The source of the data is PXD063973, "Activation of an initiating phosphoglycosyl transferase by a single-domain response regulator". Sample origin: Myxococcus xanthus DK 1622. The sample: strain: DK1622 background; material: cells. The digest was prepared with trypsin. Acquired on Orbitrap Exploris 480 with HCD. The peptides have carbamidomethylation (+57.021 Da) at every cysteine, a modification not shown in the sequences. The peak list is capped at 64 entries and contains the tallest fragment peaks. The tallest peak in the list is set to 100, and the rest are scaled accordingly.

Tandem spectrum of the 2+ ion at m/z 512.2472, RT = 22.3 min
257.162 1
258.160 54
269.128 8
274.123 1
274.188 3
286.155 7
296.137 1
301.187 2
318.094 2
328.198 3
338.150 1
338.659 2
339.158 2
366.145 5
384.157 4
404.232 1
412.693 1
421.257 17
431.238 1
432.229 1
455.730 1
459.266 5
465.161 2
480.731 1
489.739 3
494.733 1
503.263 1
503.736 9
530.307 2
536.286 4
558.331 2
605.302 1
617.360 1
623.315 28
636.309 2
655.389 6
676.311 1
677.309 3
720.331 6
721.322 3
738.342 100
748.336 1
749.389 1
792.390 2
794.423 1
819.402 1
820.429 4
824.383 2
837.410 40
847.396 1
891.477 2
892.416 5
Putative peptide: WVDSDFVR 99%
Mods: none
Chemical formula: C47H66N12O14
Precursor error: -2.2 ppm
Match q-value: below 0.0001
Protein match: Transcriptional regulator, LuxR family (MXAN_2230, Q1DA72)
Position in protein: 86-93
Order not fixed by the main ion series: V7-R8
Assigned peaks: y2-NH3+ 257.162, a2+ 258.160, y2+ 274.188, b2+ 286.155, internal-DSD 318.094, y3-NH3+ 404.232, y3+ 421.257, internal-DSDF 465.161, precursor-NH3++ 503.736, y4+ 536.286, y5-H2O+ 605.302, y5+ 623.315, y6-H2O+ 720.331, y6-NH3+ 721.322, y6+ 738.342, y7-H2O+ 819.402, y7+ 837.410